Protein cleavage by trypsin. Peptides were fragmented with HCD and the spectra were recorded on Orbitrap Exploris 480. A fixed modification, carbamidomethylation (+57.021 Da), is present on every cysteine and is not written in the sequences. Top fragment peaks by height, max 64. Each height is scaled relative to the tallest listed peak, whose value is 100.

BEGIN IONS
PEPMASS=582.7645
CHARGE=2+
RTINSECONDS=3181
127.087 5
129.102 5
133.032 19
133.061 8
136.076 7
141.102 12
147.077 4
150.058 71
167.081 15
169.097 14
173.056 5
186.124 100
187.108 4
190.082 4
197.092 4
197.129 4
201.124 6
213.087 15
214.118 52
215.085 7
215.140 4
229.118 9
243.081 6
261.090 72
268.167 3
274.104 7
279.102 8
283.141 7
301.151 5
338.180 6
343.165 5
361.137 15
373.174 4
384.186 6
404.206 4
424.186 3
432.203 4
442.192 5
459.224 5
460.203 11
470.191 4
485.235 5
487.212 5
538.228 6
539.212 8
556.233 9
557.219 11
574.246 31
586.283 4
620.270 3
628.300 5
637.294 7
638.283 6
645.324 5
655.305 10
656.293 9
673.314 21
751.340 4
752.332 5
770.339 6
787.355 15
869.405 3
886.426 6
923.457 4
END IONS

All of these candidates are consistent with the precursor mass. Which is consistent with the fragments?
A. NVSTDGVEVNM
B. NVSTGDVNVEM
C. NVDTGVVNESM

NVSTGDVNVEM, choice B.

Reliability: very strong, 99%
Fragment matches: 150.058 y1 | 279.102 y2 | 214.118 b2 | 301.151 b3 | 459.224 b5 | 574.246 b6 | 673.314 b7 | 787.355 b8 | 886.426 b9 | 261.090 y2-H2O | 197.092 b2-NH3 | 283.141 b3-H2O | 384.186 b4-H2O | 442.192 b5-NH3 | 556.233 b6-H2O | 557.219 b6-NH3 | 655.305 b7-H2O | 656.293 b7-NH3 | 869.405 b9-NH3 | 186.124 a2 | 645.324 a7 | 169.097 internal VS-H2O | 173.056 internal GD | 187.108 internal VS | 201.124 internal VE-CO | 229.118 internal VE | 274.104 internal TGD | 361.137 internal STGD | 373.174 internal TGDV